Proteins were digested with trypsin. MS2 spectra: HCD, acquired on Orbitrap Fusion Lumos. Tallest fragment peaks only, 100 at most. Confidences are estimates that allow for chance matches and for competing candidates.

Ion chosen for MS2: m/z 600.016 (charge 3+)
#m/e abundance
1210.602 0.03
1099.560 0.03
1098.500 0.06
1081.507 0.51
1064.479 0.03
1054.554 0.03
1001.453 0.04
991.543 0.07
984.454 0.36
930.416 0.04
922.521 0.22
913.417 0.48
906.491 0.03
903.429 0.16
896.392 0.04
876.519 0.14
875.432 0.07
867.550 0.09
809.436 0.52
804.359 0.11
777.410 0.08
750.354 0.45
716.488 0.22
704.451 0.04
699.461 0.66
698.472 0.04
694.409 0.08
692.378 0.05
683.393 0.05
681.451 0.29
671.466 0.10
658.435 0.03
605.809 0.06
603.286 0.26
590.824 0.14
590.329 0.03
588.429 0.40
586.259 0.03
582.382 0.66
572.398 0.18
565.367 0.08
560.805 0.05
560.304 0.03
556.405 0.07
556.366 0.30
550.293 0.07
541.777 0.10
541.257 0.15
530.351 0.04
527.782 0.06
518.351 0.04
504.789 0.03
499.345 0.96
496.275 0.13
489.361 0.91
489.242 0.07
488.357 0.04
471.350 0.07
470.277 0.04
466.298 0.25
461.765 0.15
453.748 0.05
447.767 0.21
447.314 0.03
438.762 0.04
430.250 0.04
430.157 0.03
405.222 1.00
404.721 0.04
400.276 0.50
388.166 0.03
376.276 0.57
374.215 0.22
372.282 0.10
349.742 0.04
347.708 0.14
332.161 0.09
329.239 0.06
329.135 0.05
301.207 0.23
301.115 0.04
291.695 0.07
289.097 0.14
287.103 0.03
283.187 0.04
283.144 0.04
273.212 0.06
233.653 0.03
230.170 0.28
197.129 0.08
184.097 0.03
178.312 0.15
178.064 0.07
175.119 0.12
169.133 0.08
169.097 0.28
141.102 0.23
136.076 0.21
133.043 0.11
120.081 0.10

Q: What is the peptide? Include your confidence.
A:
1. [+229.1629]-VHVEDIC[+57.0215]QVLK[+229.1629], near certain

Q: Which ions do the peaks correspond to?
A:
133.043 immonium C(cam)
230.170 whole tag
233.653 b2²⁺
283.187 b3²⁺
329.239 b1
347.708 b4²⁺
376.276 y1
388.166 C[+57.0215]QV internal
405.222 b5²⁺
430.250 y5-NH3²⁺
438.762 y5²⁺
461.765 b6²⁺
466.298 b2
471.350 y2-H2O
489.361 y2
541.777 b7²⁺
565.367 b3
588.429 y3
605.809 b8²⁺
694.409 b4
699.461 y4-NH3
716.488 y4
809.436 b5
876.519 y5
922.521 b6
1210.602 b8

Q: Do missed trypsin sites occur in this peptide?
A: Count: 0.

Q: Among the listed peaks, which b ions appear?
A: b1, b2, b3, b4, b5, b6, b7 and b8.

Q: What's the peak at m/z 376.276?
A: The signal at m/z 376.276 is annotated y1: the last residue (K), charge 1+.

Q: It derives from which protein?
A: At1g19690 (At1g19690, Q147R9), residues 245 to 255 (other genes whose proteins hold it: 4).